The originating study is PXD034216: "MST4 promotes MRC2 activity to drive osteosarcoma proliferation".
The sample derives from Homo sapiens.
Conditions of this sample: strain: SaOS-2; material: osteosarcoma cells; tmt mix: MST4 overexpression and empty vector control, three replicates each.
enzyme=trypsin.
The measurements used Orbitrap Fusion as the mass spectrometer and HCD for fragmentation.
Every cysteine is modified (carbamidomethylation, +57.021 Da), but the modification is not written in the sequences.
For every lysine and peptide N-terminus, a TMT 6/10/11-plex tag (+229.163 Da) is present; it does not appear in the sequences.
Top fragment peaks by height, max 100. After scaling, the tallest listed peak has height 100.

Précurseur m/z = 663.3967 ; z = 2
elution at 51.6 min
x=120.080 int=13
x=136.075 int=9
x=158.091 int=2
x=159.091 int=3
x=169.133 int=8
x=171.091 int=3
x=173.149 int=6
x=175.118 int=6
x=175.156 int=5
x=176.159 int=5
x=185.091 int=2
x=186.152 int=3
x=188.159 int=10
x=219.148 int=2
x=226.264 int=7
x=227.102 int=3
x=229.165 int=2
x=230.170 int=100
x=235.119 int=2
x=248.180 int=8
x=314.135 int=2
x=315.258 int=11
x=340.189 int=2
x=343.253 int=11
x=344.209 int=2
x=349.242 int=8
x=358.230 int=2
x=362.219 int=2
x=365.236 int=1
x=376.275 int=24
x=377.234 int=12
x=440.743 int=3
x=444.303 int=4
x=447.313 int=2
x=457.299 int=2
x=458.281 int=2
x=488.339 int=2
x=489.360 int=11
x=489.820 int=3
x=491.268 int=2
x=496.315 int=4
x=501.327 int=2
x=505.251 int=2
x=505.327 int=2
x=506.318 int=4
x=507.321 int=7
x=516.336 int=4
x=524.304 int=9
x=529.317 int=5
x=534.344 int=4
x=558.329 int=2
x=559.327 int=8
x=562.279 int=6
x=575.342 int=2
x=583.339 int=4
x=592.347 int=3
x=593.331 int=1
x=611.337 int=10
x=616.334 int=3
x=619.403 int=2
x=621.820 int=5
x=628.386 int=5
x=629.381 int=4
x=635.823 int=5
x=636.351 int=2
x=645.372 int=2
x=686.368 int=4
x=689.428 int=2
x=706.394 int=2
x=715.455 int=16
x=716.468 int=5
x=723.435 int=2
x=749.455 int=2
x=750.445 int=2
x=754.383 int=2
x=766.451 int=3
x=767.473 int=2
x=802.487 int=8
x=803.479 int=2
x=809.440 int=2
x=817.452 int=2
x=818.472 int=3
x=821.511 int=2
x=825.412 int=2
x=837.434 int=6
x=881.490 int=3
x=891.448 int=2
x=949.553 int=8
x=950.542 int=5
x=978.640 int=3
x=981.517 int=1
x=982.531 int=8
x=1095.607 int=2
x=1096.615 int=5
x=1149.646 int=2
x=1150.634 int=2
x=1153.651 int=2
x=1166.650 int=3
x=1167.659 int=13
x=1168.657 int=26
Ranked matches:
1. FFSPELK [0.85]
PTMs: only the fixed ones
Chemical formula: C59[13C]8H102N10[15N]2O15
Bond coverage: 5 of 6
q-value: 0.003
Protein: Zinc finger and BTB domain-containing protein 21 (ZBTB21, Q9ULJ3)
Protein positions: 757-763
Protein's organism: Homo sapiens
Precursor neutral mass: 1324.779 Da
Order not fixed by the main ion series: P4-E5
Fragment ions:
  230.170 tag ion
  376.275 y1
  715.455 y4
  120.080 imm(F)
  377.234 b1
  489.360 y2
  611.337 b3
  524.304 b2
  949.553 y6
  349.242 a1
  802.487 y5
  837.434 b5
  496.315 a2
  583.339 a3
  358.230 y4^2
  314.135 int(SPE)
  809.440 a5
  593.331 b3-H2O